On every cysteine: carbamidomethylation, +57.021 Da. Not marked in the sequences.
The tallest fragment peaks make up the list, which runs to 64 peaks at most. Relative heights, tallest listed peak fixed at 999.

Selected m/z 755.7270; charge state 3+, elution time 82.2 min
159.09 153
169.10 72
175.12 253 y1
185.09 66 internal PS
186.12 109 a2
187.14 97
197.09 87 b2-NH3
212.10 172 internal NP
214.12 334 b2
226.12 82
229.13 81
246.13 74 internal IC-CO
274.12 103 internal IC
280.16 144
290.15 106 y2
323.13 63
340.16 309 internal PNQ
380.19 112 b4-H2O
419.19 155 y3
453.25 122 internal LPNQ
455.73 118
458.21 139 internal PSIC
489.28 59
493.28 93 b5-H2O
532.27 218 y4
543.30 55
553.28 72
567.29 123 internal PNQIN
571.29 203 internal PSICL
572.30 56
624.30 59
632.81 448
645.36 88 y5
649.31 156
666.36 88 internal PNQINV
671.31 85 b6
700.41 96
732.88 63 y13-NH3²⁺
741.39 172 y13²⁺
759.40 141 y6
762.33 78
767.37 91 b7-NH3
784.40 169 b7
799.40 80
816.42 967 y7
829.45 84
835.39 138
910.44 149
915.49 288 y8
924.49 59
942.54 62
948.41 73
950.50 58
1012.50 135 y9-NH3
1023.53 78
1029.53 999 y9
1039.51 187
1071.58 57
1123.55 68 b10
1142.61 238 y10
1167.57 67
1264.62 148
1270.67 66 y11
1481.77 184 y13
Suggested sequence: VNPSICLPNQINVGNLIEDR (99%)
Molecular formula: C96H161N29O32S
Precursor mass error: +0.4 ppm
Explained intensity: 68%
Measured neutral mass: 2264.159 Da
Order taken from the database: V1-N2, P3-C6, P8-N9

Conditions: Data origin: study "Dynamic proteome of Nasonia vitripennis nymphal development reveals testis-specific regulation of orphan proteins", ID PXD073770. Organism of origin: Nasonia vitripennis. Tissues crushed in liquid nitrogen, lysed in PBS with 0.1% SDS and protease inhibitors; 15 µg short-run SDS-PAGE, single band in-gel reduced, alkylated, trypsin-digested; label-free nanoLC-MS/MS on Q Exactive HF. Proteolytic enzyme: trypsin. The instrument in this experiment was Q Exactive HF.